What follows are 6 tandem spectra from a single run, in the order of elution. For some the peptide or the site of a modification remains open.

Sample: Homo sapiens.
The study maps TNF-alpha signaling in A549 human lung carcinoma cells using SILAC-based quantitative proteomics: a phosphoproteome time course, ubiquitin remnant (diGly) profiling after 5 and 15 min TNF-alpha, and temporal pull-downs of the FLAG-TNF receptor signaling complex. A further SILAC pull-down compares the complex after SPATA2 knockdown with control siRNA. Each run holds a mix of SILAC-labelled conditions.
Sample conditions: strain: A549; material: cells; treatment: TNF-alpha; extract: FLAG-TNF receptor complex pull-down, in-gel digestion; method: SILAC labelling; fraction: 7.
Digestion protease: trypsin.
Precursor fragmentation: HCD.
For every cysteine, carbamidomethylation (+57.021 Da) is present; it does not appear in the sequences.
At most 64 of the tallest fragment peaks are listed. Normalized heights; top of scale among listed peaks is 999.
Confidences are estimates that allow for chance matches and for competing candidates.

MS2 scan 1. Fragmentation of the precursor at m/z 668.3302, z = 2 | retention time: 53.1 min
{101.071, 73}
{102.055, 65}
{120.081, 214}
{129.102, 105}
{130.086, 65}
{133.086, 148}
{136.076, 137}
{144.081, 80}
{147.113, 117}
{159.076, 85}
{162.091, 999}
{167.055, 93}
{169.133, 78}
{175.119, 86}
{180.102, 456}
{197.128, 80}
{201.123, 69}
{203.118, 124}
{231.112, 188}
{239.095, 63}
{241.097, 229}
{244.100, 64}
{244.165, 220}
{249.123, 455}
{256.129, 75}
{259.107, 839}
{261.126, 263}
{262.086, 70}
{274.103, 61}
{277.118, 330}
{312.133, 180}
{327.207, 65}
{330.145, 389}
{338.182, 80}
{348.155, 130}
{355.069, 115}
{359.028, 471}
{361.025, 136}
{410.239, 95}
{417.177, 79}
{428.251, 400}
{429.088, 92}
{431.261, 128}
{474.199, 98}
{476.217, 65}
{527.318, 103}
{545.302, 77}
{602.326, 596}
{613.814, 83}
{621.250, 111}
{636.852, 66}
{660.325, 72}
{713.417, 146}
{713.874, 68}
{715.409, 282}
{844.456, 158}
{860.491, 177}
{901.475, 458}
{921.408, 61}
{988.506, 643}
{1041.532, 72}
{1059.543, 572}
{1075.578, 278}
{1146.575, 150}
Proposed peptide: (ac)-FSASGELGNGNIK
Conf.: 99%
Chemical formula: C57H90N16O21 | Calculated monoisotopic mass: 1334.6466 Da | Intensity explained: 58%
Peak identities: Imm-E = 102.055, Imm-F = 120.081, y1-H2O = 129.102, y1-NH3 = 130.086, y1 = 147.113, SA internal = 159.076, a1 = 162.091, a2 = 249.123, b2-H2O = 259.107, SGE internal = 274.103, b2 = 277.118, b3-H2O = 330.145, b3 = 348.155, b4-H2O = 417.177, y4 = 431.261, b5-H2O = 474.199, y5 = 545.302, y6 = 602.326, b6 = 621.250, y7 = 715.409, y8 = 844.456, y9 = 901.475, y10 = 988.506, y11-H2O = 1041.532, y11 = 1059.543, y12 = 1146.575

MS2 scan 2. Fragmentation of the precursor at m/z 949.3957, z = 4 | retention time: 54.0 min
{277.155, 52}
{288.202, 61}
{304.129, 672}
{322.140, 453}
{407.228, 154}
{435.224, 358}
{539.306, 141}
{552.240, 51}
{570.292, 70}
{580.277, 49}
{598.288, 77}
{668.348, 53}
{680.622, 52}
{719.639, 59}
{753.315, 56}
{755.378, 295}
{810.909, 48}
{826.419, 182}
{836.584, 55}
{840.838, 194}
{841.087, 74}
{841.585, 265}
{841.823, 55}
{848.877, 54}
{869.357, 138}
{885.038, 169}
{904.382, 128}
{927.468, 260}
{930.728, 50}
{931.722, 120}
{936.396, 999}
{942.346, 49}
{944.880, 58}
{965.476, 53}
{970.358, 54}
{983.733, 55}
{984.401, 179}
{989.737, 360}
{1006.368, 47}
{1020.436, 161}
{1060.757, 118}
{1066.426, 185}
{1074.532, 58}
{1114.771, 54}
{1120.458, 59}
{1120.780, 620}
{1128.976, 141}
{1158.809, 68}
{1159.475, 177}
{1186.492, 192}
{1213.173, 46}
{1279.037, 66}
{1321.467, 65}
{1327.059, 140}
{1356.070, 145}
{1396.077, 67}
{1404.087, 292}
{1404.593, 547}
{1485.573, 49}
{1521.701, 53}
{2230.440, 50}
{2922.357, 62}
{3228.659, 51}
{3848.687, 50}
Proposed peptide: GTYLYNDCPGPGQDTDCRECESGSFTASENHLR selected as M+1
Conf.: 80%
Could also be: GTYLYN(deam)DCPGPGQDTDCRECESGSFTASENHLR, probability 5%
Either deamidation, or the instrument picked a heavier isotope.
Peak identities under the best match: YL internal = 277.155, y2 = 288.202, b3-H2O = 304.129, b3 = 322.140, a4 = 407.228, b4 = 435.224, y4 = 539.306, PGPGQD internal = 552.240, a5 = 570.292, b5-H2O = 580.277, b5 = 598.288, y5 = 668.348, y17+++ = 680.622, y6 = 755.378, y7 = 826.419, y23+++ = 885.038, y8 = 927.468, y25+++ = 936.396, p-NH3++++ = 944.880, b8-NH3 = 970.358, y26+++ = 989.737, y17++ = 1020.436, b9-H2O = 1066.426, y9 = 1074.532, y29+++ = 1120.458, y23++ = 1327.059, y25++ = 1404.087, y25++ M+1 = 1404.593

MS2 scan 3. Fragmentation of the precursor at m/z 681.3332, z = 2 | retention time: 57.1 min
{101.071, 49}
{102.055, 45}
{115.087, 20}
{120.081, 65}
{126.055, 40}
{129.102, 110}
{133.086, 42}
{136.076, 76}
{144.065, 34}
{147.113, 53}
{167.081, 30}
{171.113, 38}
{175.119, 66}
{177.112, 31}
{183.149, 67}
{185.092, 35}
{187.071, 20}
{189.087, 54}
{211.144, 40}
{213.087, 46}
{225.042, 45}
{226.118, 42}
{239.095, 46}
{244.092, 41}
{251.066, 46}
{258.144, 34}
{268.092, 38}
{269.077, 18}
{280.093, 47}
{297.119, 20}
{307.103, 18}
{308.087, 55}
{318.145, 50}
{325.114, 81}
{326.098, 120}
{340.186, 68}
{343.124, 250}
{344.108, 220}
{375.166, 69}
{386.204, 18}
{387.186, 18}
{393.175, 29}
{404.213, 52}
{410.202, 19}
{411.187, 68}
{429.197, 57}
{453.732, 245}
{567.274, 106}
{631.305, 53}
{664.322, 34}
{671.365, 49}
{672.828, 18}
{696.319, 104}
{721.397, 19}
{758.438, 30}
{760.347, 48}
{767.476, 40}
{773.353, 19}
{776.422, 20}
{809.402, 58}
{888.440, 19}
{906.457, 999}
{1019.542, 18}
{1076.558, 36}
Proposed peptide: (ac)-ENGLPLEYQEK
Conf.: 99%
Chemical formula: C60H92N14O22 | Calculated monoisotopic mass: 1360.6511 Da | Intensity explained: 65%
Peak identities: Imm-Q = 101.071, Imm-E = 102.055, y1-H2O = 129.102, Imm-Y = 136.076, a1 = 144.065, y1 = 147.113, GL internal = 171.113, LP-CO internal = 183.149, LP internal = 211.144, y2-H2O = 258.144, b2-H2O = 268.092, b2-NH3 = 269.077, b3-H2O = 325.114, b3-NH3 = 326.098, PLE internal = 340.186, b3 = 343.124, y3-H2O = 386.204, y3-NH3 = 387.186, y3 = 404.213, y7++ = 453.732, y4 = 567.274, PLEYQ internal = 631.305, y5 = 696.319, PLEYQE internal = 760.347, y6 = 809.402, y7-H2O = 888.440, y7 = 906.457, y8 = 1019.542, y9 = 1076.558

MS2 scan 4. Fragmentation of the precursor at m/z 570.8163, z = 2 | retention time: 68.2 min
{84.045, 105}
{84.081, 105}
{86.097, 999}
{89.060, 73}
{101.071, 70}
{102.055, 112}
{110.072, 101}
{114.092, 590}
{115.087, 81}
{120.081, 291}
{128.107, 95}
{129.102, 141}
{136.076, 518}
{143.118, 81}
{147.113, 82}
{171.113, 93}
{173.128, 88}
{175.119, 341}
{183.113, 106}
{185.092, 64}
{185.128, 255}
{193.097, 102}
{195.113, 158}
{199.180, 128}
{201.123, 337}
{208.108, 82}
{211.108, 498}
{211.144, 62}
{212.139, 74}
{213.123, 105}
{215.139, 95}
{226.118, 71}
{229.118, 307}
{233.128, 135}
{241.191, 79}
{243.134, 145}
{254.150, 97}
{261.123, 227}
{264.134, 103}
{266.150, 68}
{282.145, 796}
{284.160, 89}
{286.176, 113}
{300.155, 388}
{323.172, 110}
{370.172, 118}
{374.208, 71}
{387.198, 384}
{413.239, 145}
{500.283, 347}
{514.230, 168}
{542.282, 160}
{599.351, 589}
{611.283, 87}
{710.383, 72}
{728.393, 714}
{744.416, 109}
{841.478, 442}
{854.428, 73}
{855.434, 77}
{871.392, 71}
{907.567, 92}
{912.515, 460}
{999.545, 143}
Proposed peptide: (ac)-VSALEVLPDR
Conf.: 99%
Chemical formula: C50H85N13O17 | Calculated monoisotopic mass: 1139.6186 Da | Intensity explained: 66%
Peak identities: Imm-E-H2O = 84.045, Imm-L/I = 86.097, Imm-E = 102.055, a1 = 114.092, y1 = 175.119, AL internal = 185.128, a2 = 201.123, b2-H2O = 211.108, LP internal = 211.144, LE-CO internal = 215.139, b2 = 229.118, LE internal = 243.134, b3-H2O = 282.145, b3 = 300.155, y3-NH3 = 370.172, y3 = 387.198, b4 = 413.239, y4 = 500.283, b5 = 542.282, y5 = 599.351, y6-H2O = 710.383, y6 = 728.393, y7 = 841.478, y8 = 912.515, y9 = 999.545

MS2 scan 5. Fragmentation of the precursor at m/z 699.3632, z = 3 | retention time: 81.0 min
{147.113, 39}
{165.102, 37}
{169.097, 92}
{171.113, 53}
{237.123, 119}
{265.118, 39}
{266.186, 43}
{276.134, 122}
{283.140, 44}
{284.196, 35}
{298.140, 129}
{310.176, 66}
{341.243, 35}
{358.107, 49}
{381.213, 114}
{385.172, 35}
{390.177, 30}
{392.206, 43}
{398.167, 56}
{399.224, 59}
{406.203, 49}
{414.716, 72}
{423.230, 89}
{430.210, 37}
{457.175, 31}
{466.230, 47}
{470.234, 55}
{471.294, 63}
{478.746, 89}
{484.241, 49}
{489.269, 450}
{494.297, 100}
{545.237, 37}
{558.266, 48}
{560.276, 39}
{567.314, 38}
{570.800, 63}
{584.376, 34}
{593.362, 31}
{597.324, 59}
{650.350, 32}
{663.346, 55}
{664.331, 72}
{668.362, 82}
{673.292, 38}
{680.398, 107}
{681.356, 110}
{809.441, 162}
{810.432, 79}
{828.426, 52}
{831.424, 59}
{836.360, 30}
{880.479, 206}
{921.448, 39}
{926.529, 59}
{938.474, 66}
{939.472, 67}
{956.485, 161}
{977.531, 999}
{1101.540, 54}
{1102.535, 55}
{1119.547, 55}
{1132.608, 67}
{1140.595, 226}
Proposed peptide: (ac)-LKDPANFQYPAESVLAYK
Conf.: 99%
Chemical formula: C98H146N22O29 | Calculated monoisotopic mass: 2095.0626 Da | Intensity explained: 79%
Peak identities: y1 = 147.113, PA internal = 169.097, b2-H2O = 266.186, FQ internal = 276.134, PAN internal = 283.140, b2 = 284.196, PAE internal = 298.140, y2 = 310.176, y3 = 381.213, PAES internal = 385.172, NFQ internal = 390.177, DPAN internal = 398.167, b3 = 399.224, b7-NH3++ = 406.203, b7++ = 414.716, PANF internal = 430.210, b8-NH3++ = 470.234, b8++ = 478.746, PAESV internal = 484.241, y9++ = 489.269, y4 = 494.297, PANFQ internal = 558.266, b9++ = 560.276, b5 = 567.314, y10++ = 570.800, y5 = 593.362, PAESVL internal = 597.324, b6-H2O = 663.346, b6-NH3 = 664.331, y6 = 680.398, b6 = 681.356, y7 = 809.441, b7 = 828.426, y8 = 880.479, b8-H2O = 938.474, b8-H2O M+1 = 939.472, b8 = 956.485, y9 = 977.531, b9-H2O = 1101.540, b9-H2O M+1 = 1102.535, b9 = 1119.547, y10 = 1140.595

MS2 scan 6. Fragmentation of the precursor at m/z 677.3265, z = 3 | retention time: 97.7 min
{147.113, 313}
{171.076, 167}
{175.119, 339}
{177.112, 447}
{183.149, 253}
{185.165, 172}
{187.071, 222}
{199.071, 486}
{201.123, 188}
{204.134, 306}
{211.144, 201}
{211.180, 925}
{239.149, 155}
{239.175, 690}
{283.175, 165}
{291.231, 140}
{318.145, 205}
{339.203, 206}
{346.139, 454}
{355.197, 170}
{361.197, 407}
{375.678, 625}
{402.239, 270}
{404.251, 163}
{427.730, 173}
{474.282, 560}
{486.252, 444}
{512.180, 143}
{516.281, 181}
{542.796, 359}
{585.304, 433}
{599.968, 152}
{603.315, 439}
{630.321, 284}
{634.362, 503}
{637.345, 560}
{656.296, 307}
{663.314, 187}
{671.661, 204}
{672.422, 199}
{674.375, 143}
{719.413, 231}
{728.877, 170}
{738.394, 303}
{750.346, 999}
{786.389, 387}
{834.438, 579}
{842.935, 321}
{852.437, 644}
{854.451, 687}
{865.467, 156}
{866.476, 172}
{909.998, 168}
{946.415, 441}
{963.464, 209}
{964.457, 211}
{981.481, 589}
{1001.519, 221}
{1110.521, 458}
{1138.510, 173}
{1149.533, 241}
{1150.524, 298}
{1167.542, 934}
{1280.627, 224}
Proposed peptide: (ac)-VLYSNMLGEENTYLWR
Conf.: 99%
Chemical formula: C92H136N22O28S | Calculated monoisotopic mass: 2028.9615 Da | Intensity explained: 32%
Peak identities: y1 = 175.119, y2 = 361.197, y3 = 474.282, y4 = 637.345, y5 = 738.394, b6 = 750.346, y6 = 852.437, y7-H2O = 963.464, y7-NH3 = 964.457, y7 = 981.481, y8 = 1110.521, y9-H2O = 1149.533, y9-NH3 = 1150.524, y9 = 1167.542, y10 = 1280.627